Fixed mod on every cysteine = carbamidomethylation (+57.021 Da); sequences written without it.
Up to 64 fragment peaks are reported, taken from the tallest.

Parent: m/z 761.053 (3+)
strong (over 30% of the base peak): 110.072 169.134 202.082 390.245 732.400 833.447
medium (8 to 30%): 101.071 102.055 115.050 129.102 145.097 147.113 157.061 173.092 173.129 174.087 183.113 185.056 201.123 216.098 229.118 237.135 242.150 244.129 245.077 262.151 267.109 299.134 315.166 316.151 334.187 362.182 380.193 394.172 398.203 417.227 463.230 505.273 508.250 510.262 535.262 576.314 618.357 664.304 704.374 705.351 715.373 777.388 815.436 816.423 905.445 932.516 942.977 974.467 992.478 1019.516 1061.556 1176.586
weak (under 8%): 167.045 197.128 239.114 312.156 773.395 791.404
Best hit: SNPVHEIQSLDEVTNLDRSK
Certainty: 99%
Mods: none
Calculated monoisotopic mass: 2280.1346 Da
Explained intensity: 82%
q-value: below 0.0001
Taxon: Mus musculus
Peak assignments: 101.071 -> Q immonium, 102.055 -> E immonium, 110.072 -> H immonium, 129.102 -> y1-18, 147.113 -> y1, 169.134 -> int. PV-28, 173.129 -> int. SL-28, 174.087 -> a2, 183.113 -> int. SL-18, 185.056 -> b2-17, 197.128 -> int. PV, 201.123 -> int. SL, 202.082 -> b2, 216.098 -> int. QS, 229.118 -> int. LD, 237.135 -> int. VH, 239.114 -> int. HE-28, 242.150 -> int. IQ, 245.077 -> int. DE, 267.109 -> int. HE, 299.134 -> b3, 315.166 -> int. VTN, 316.151 -> int. SLD, 334.187 -> int. PVH, 380.193 -> b4-18, 390.245 -> y3, 398.203 -> b4, 417.227 -> y7^2, 463.230 -> int. PVHE, 505.273 -> y4, 508.250 -> int. HEIQ, 535.262 -> b5, 576.314 -> int. PVHEI, 618.357 -> y5, 664.304 -> b6, 704.374 -> int. PVHEIQ, 715.373 -> y6-17, 732.400 -> y6, 777.388 -> b7, 815.436 -> y7-18, 816.423 -> y7-17, 833.447 -> y7, 905.445 -> b8, 932.516 -> y8, 974.467 -> b9-18, 992.478 -> b9, 1061.556 -> y9, 1176.586 -> y10

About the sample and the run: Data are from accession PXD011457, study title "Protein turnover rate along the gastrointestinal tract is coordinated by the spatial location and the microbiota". Sample origin: Mus musculus. Experimental condition: fraction: SAX fraction pH 11. The protease used was trypsin. Which fragmentation method? HCD.